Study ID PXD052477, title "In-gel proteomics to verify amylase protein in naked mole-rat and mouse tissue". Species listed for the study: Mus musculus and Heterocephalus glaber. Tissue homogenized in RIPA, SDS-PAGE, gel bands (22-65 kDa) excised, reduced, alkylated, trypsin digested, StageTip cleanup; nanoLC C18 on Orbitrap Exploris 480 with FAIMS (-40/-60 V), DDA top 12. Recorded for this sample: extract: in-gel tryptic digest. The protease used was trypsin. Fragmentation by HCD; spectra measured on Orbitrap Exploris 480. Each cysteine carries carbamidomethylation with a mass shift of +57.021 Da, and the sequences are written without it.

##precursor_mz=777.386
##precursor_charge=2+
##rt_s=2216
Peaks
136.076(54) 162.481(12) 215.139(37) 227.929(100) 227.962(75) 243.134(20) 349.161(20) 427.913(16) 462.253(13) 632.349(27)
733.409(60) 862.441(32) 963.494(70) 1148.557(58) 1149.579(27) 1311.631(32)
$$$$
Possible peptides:
* EIYGQTETGLICR(me) | 0.90
Mods: methylation on R13; Formula: C66H108N18O23S; Calculated mass: 1552.7555 Da; Matched intensity: 65%; Bonds covered: 8 of 12; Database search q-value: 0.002; Observed mass: 1552.757 Da
Annotated peaks: 963.494 (y8); 733.409 (y6); 1148.557 (y10); 136.076 (Imm-Y); 215.139 (a2); 1311.631 (y11); 862.441 (y7); 632.349 (y5); 243.134 (b2); 349.161 (y2); 462.253 (y3)